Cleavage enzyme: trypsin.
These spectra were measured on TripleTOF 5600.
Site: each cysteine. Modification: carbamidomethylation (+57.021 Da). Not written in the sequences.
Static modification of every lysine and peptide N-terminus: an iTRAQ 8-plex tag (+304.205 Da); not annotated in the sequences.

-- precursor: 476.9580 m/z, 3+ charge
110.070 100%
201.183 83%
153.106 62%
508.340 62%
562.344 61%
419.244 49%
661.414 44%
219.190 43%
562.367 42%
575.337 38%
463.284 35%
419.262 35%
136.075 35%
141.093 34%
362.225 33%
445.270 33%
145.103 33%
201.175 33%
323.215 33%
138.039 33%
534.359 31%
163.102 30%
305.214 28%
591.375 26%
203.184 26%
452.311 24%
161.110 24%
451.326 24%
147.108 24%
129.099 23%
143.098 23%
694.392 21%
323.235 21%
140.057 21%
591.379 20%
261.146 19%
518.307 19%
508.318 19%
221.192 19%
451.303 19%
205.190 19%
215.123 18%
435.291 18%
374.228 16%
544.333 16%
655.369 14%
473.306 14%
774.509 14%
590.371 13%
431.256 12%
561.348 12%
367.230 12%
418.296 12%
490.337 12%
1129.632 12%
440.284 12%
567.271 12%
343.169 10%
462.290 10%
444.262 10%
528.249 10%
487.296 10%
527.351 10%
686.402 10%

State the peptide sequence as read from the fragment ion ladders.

The precursor, m/z 476.9580 with charge state 3+, has neutral mass 1427.852 Da.

The y ions, taken from the C-terminus, build up from water plus a proton (19.018):
y1 451.326: +432.308 = K(+304.21)
y2 508.340: +57.014 = G
y3 655.369: +147.029 = M(+15.99)
Gap from the last y ion to MH+: 773.49 = a stretch of undetermined residues

b series, read from the N-terminus, starting from a proton (1.007):
b2 463.284: +462.277 = a gap that may be A + S, or G + T, after taking off the terminal +304.21 (this step gives no order)
b3 562.344: +99.060 = V
b4 661.414: +99.070 = V
b5 774.509: +113.095 = L/I
MH+ less water exceeds the last b ion by 636.34, corresponding to a stretch of undetermined residues

From these steps alone: [gap 462.277]VVLM[+15.9949]GK. L is written for L/I.

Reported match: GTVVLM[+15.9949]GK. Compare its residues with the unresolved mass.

- [+304.2054]-GT: calculated 462.275, observed 462.277
The whole peptide comes to 1427.863 Da, against 1427.852 measured.

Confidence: confident
Marked peaks: whole tag at 305.214, a2 at 435.291, b2-H2O at 445.270, y1 at 451.326, b2 at 463.284, y2 at 508.340, a3 at 534.359, b3-H2O at 544.333, b3 at 562.344, y3-CH4SO at 591.379, y3 at 655.369, b4 at 661.414, b5 at 774.509